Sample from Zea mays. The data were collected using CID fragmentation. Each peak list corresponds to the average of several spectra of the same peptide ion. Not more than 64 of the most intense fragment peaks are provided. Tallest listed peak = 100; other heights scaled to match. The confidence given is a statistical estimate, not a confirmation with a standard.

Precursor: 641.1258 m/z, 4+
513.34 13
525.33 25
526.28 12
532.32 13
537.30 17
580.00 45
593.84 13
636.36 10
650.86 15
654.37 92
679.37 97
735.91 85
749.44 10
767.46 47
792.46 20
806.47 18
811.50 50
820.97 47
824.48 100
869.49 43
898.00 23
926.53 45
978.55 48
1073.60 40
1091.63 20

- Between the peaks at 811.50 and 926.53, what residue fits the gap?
  Observed difference: 115.03. Matching residue: aspartate (D). Residue mass: 115.03.

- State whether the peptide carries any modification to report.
  No modification to report.

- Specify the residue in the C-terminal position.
  Lysine, K.

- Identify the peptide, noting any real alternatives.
  1) KPLSVELGPGILGNIFDGIQRPLK [very high, 99%]

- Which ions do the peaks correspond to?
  {"513.34": "y4", "525.33": "b5", "526.28": "int(PLSVE)", "537.30": "y9^2", "580.00": "y16^3", "593.84": "y10^2", "636.36": "b6-H2O", "650.86": "y11^2", "654.37": "b6", "679.37": "y12^2", "735.91": "y13^2", "749.44": "b7-H2O", "767.46": "b7", "792.46": "y14^2", "806.47": "b8-H2O", "811.50": "y7", "820.97": "y15^2", "824.48": "b8", "869.49": "y16^2", "898.00": "y17^2", "926.53": "y8", "978.55": "b10", "1073.60": "y9", "1091.63": "b11"}

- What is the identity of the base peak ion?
  m/z 824.48 is due to b8, that is, the first 8 residues (KPLSVELG), charge 1+.